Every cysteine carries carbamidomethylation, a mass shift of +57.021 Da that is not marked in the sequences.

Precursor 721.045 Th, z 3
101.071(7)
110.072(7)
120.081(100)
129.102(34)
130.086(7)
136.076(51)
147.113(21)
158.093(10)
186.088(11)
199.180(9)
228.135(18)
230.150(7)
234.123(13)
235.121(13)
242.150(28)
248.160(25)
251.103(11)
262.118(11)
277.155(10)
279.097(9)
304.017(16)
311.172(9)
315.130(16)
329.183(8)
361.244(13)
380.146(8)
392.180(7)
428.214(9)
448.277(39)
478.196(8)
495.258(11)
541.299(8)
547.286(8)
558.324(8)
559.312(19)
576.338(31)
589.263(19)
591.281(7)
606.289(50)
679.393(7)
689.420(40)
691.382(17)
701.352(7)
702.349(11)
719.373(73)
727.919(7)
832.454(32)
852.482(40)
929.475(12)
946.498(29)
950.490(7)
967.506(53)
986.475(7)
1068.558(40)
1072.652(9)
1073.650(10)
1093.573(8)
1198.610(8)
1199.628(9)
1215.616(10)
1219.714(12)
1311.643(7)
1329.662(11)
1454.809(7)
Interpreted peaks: 147.11 y1; 248.16 y2; 361.24 y3; 448.28 y4; 576.34 y5; 689.42 y6; 852.48 y7; 967.51 y8; 1068.56 y9; 1215.62 y10; 1329.66 y11; 606.29 b5; 719.37 b6; 832.45 b7; 946.50 b8; 1093.57 b9; 547.29 b9^2; 129.10 y1-H2O; 130.09 y1-NH3; 230.15 y2-H2O; 558.32 y5-H2O; 559.31 y5-NH3; 950.49 y8-NH3; 1198.61 y10-NH3; 1311.64 y11-H2O; 589.26 b5-NH3; 702.35 b6-NH3; 929.48 b8-NH3; 228.14 int LN; 234.12 int NF-CO; 242.15 int QI; 251.10 int YD-CO; 262.12 int NF; 277.16 int YL; 279.10 int YD; 311.17 int LQS-H2O; 315.13 int DAQ; 329.18 int LQS; 380.15 int TDY; 392.18 int DYL; 428.21 int DAQI; 478.20 int YDAQ; 101.07 imm(Q); 120.08 imm(F); 136.08 imm(Y)
Match: KYDAQILNFTDYLQSLTK (99%)
Mods: none
Formula: C99H153N23O31
Monoisotopic mass: 2160.1103 Da
Explained intensity: 84%
Backbone bonds with an ion: 13 of 17
Protein match: Outer membrane efflux protein (tolC, A0AAI8MLS8)
Location: 420-437
Organism: Helicobacter cinaedi
Neutral mass: 2160.113 Da

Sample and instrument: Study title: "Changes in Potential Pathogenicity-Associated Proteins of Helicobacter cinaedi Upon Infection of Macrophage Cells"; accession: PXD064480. Derived from Helicobacter cinaedi CCUG 18818 = ATCC BAA-847. Sample details: strain: ATCC BAA-847. The proteins were cleaved with trypsin. Note that the instrument was Q Exactive HF.